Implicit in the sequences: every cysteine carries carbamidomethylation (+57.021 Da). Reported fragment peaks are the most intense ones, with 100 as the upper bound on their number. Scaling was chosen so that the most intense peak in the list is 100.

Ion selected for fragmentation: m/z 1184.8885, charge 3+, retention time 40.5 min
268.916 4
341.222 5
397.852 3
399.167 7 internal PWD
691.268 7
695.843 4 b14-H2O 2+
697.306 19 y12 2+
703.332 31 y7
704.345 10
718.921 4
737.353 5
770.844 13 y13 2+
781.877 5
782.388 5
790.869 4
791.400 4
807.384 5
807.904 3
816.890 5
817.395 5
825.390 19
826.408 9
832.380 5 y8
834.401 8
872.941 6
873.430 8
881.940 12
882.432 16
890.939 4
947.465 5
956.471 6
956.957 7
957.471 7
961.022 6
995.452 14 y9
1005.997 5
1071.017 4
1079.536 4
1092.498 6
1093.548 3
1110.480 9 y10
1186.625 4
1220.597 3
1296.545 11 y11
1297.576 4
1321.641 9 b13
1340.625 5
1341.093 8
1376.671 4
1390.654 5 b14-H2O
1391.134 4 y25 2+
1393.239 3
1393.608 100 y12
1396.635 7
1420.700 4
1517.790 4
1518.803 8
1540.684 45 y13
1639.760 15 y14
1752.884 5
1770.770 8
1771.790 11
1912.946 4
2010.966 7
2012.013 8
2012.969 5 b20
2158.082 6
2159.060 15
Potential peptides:
#1 TKPGGFSPDYSALSSASLM(ox)VFPWDYEPSTGDAR | 85%
PTMs: oxidation on M19 | Molecular formula: C159H230N38O53S | Monoisotopic mass: 3551.6191 Da | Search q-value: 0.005 | Protein match: Phosphoribosyl transferase (BHS09_05520, A0AAE6G808) | Residues: 188-220 | Peptide ends: one end was not made by the enzyme | Order not fixed by the main ion series: T1-P8, D9-L13, S14-M19, P27-R33

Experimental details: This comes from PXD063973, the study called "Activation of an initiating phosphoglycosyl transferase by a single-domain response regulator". Sample species: Myxococcus xanthus DK 1622. Sample conditions: strain: DK1622 background; material: cells. Proteins were cut into peptides with trypsin. The measurements used Orbitrap Exploris 480 as the mass spectrometer and HCD for fragmentation.